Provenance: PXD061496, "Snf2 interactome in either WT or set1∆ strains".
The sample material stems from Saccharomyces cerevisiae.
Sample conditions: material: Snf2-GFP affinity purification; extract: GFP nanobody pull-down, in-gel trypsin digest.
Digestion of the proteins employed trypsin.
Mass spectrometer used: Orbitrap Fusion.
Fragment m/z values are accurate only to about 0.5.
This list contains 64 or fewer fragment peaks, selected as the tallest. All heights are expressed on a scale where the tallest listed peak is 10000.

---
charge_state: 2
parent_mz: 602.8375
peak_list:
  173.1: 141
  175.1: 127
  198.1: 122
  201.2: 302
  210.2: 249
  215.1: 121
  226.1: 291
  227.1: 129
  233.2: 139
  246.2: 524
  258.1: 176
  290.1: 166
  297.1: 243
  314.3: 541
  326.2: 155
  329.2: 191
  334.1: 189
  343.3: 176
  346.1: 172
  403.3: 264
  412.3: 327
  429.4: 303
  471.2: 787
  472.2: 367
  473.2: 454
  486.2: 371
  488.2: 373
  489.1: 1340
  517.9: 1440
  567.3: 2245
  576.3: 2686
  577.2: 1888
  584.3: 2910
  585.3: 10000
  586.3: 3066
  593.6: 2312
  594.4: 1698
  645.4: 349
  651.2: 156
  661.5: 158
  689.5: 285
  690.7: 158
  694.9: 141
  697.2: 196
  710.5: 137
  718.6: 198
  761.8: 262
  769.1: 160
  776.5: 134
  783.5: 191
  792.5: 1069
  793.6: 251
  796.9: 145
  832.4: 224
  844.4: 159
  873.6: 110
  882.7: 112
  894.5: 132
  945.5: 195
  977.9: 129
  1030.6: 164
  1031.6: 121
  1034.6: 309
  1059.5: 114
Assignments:
y3 +LDR 403.3
y5 +EL 645.4
y6 +F 792.5
y7 2+ +K(cam) 489.1
y8 +G 1034.6
y8 2+ 517.9
b6 689.5
y5-H2O 2+ 314.3
b3-H2O 210.2
precursor-H2O 2+ 593.6
b6 iso1 690.7
y6 iso1 793.6
Proposed sequence: VAGK(cam)FELLDR (about even); (cam)-VAGKFELLDR (less likely)